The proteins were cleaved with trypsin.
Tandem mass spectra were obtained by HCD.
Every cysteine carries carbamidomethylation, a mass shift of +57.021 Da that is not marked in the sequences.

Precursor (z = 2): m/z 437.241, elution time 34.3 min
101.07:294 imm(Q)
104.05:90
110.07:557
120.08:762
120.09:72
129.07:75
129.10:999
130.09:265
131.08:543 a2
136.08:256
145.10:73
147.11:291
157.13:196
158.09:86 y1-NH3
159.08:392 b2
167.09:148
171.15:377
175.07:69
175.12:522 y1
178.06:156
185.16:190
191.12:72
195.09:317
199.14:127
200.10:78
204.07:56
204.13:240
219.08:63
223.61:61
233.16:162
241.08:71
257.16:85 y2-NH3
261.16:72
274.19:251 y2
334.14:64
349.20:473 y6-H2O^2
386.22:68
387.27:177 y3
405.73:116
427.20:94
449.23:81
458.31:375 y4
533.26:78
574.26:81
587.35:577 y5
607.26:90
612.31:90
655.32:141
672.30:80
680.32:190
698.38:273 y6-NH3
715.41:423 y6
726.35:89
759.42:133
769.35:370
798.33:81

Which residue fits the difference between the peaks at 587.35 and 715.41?
The difference is 128.06, which corresponds to glutamine (Q), residue mass 128.06.

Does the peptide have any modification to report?
No reportable modification.

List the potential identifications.
SAQEAIVR (prob. 99%)

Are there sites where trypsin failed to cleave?
The peptide contains none.

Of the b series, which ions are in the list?
b2.